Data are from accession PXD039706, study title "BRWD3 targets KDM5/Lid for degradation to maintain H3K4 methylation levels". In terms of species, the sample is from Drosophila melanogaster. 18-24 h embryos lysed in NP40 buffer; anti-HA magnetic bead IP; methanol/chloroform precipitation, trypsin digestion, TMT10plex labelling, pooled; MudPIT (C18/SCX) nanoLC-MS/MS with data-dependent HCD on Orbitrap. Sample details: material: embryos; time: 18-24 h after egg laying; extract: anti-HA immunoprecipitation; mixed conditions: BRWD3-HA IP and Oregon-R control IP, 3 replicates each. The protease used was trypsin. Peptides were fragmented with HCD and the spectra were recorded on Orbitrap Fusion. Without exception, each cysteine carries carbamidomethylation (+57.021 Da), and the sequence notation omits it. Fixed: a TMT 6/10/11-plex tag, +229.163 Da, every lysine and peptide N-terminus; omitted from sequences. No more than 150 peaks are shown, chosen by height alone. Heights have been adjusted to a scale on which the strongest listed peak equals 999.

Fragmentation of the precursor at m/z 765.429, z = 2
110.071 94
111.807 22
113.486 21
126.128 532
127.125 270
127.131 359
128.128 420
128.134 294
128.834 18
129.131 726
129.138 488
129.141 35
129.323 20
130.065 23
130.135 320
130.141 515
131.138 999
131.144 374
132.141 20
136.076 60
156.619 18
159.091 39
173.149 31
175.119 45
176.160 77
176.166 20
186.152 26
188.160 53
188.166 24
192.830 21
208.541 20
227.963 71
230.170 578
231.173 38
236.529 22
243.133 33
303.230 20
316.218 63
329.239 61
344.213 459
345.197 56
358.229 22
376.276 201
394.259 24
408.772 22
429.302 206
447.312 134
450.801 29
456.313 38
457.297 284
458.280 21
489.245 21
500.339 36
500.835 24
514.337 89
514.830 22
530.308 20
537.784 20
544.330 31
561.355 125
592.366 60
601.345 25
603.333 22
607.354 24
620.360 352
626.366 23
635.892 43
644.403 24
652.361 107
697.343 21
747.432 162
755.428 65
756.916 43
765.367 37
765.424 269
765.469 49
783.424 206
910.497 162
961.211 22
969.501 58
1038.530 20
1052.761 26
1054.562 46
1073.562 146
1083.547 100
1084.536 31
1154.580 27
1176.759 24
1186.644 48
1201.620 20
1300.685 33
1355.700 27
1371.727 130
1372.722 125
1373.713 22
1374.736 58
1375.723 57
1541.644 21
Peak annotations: y1 +K at 376.276; y2 +A at 447.312; y3 +N at 561.355; y4 +W at 747.432; y5 +Y at 910.497; y6 +Y at 1073.562; y7 +I at 1186.644; b1 +N at 344.213; b2 +I at 457.297; b3 +Y at 620.360; b4 +Y at 783.424; b5 +W at 969.501; b6 +N at 1083.547; b7 +A at 1154.580; y3-NH3 at 544.330; b3-NH3 at 603.333; a1 at 316.218; a2 at 429.302; a3 at 592.366; a4 at 755.428; precursor-NH3++ at 756.916; precursor++ at 765.424; imm Y at 136.076; imm W at 159.091; whole tag at 230.170; reporter at 126.128; reporter at 127.125; reporter at 127.131; reporter at 128.128; reporter at 128.134; reporter at 129.131; reporter at 129.138; reporter at 129.141; reporter at 130.135; reporter at 130.141; reporter at 131.138; reporter at 131.144; reporter isotope at 132.141; whole tag isotope at 231.173
Suggested sequence: NIYYWNAK
Match probability: 99%
Next best: nothing close
Chemical formula: C68[13C]8H110N14[15N]2O17
Theoretical neutral mass: 1528.8444 Da
Matched intensity: 81%
Cleavages seen: 7 of 7
From protein: Phospholipase A2 activating protein homolog (Plap, Q9GUB1)
Residues: 175-182
Organism: Drosophila melanogaster
Observed mass: 1528.843 Da
Residues whose order the peaks leave open: none